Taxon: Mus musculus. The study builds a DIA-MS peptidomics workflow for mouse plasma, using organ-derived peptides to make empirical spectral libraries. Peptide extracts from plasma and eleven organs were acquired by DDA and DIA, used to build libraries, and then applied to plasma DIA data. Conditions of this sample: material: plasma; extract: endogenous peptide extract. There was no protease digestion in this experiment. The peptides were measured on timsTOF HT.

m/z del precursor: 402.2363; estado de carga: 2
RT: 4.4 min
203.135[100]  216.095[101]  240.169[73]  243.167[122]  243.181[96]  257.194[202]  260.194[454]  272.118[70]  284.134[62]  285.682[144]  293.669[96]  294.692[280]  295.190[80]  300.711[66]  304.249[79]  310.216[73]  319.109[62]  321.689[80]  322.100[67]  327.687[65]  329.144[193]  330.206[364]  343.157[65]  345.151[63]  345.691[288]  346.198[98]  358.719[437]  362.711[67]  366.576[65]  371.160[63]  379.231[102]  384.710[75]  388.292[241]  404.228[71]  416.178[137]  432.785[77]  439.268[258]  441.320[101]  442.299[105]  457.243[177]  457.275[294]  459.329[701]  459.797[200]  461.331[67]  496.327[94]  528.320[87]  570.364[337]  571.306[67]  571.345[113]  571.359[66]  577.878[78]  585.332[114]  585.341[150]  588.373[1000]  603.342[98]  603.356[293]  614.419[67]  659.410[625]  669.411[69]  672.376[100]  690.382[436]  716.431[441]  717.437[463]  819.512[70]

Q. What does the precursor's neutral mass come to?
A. By the relation M = (m/z − 1.00728) × 2, M is 802.458 Da.

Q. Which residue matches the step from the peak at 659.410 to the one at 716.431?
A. Gap: 57.021 | Match: glycine (G) | Residue mass: 57.021

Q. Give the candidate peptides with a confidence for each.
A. {"SGAEAKKL": "99%"}

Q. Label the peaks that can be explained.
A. 260.194: y2; 388.292: y3; 459.329: y4; 588.373: y5; 294.692: y5^2; 659.410: y6; 330.206: y6^2; 716.431: y7; 358.719: y7^2; 216.095: b3; 416.178: b5; 441.320: y4-H2O; 442.299: y4-NH3; 570.364: y5-H2O; 571.345: y5-NH3; 285.682: y5-H2O^2; 329.144: internal GAEA; 457.275: internal EAKK

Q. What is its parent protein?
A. DNA polymerase beta (Polb, Q8K409), residues 55 to 62.